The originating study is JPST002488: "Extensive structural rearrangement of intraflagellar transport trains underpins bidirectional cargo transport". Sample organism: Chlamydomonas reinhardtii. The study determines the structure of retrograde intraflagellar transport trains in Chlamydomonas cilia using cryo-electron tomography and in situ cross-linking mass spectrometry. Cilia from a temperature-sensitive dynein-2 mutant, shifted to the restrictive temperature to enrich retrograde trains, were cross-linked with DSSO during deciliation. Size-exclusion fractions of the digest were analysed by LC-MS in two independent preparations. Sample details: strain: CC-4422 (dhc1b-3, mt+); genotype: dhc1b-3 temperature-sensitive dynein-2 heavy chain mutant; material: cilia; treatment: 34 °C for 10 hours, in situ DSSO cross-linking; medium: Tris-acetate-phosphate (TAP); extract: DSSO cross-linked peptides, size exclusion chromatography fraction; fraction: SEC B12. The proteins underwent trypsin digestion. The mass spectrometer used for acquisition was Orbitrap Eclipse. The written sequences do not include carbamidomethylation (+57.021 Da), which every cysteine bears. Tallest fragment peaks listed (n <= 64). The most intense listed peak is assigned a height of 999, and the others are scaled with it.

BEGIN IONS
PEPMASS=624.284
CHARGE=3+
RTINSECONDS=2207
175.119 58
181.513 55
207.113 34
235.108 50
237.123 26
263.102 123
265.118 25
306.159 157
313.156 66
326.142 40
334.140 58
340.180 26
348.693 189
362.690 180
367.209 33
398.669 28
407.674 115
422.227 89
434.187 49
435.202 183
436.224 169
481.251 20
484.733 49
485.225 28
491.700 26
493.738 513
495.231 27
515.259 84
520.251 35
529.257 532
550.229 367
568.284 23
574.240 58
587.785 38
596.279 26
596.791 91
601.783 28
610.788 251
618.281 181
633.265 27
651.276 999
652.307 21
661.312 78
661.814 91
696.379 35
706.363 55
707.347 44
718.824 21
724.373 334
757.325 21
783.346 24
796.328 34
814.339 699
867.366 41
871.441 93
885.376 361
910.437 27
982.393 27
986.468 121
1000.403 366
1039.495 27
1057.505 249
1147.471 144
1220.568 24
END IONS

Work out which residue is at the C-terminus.
R (arginine).

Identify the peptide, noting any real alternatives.
KTHNSGVFDAYTDEMR (99%)

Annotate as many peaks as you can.
y1 at 175.12 | int(AY-CO) at 207.11 | int(AY) at 235.11 | int(YT-CO) at 237.12 | int(FD) at 263.10 | int(YT) at 265.12 | y2 at 306.16 | b6++ at 313.16 | y5++ at 326.14 | int(FDA) at 334.14 | b7++ at 362.69 | b3 at 367.21 | y6-H2O++ at 398.67 | y6++ at 407.67 | y7-H2O++ at 434.19 | y3 at 435.20 | b8++ at 436.22 | b4 at 481.25 | b9-H2O++ at 484.73 | b9-NH3++ at 485.23 | y8-H2O++ at 491.70 | b9++ at 493.74 | b10-H2O++ at 520.25 | b10++ at 529.26 | y4 at 550.23 | b5 at 568.28 | y9++ at 574.24 | b11-H2O++ at 601.78 | b11++ at 610.79 | parent-H2O+++ at 618.28 | y5-H2O at 633.27 | y5 at 651.28 | b12-H2O++ at 652.31 | b12++ at 661.31 | b12++ M+1 at 661.81 | a7 at 696.38 | b7-H2O at 706.36 | b7-NH3 at 707.35 | b13++ at 718.82 | b7 at 724.37 | b14++ at 783.35 | y6-H2O at 796.33 | y6 at 814.34 | y7-H2O at 867.37 | b8 at 871.44 | y7 at 885.38 | y8-H2O at 982.39 | b9 at 986.47 | y8 at 1000.40 | b10-H2O at 1039.50 | b10 at 1057.51 | y9 at 1147.47 | b11 at 1220.57

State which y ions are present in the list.
y1, y2, y3, y4, y5, y6, y7, y8 and y9.

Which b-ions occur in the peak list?
b3, b4, b5, b6, b7, b8, b9, b10, b11, b12, b13 and b14.

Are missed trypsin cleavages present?
Missed cleavages: 1; C-terminal to K1.

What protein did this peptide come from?
formate C-acetyltransferase (pfl, Q1RS83), residues 242 to 257; the same sequence is also encoded elsewhere (other genes: 1).